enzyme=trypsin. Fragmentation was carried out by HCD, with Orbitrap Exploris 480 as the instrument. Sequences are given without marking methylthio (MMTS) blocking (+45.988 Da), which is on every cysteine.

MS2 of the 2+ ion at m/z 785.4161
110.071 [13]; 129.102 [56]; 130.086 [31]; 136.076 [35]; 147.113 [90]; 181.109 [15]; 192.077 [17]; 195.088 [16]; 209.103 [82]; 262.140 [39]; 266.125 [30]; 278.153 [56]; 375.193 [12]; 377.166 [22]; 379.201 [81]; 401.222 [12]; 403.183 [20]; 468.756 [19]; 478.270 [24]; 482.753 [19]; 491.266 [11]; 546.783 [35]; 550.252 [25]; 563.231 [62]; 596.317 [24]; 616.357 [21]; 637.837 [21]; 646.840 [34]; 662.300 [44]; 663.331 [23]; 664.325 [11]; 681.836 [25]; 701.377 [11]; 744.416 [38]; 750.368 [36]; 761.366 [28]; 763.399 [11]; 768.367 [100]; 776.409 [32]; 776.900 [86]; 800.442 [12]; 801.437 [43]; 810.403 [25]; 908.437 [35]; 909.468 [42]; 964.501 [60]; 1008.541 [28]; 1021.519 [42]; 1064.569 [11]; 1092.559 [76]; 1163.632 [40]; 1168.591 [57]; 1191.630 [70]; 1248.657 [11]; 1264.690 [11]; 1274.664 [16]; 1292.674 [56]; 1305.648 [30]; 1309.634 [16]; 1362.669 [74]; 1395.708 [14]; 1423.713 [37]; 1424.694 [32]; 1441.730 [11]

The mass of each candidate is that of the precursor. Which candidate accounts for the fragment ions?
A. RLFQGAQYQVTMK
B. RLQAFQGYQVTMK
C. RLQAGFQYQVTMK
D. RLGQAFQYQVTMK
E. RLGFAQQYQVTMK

RLQAFQGYQVTMK, listed as B.

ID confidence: 99%
Matched peaks: 147.113 is y1, 776.900 is p-17^2+, 379.201 is y3, 1092.559 is b9, 1191.630 is b10, 964.501 is b8, 129.102 is y1-18, 1292.674 is b11, 278.153 is y2, 801.437 is b7, 1163.632 is a10, 744.416 is b6, 1423.713 is b12, 546.783 is b9^2+, 136.076 is imm Y, 646.840 is b11^2+, 776.409 is p-18^2+, 130.086 is y1-17, 596.317 is b10^2+, 478.270 is y4, 616.357 is b5, 637.837 is b11-18^2+, 482.753 is b8^2+, 1274.664 is b11-18, 1395.708 is y12-18, 401.222 is b7^2+, 1064.569 is a9
Likely also present: AHGHFLFVVGEDDK [z=2] - 209.103 is b2, 262.140 is y2, 266.125 is b3, 377.166 is y3, 403.183 is b4, 550.252 is b5, 563.231 is y5, 662.300 is y6, 761.366 is y7, 810.403 is b7, 908.437 is y8, 909.468 is b8, 1008.541 is b9, 1021.519 is y9, 1168.591 is y10, 1305.648 is y11, 1309.634 is b12, 1362.669 is y12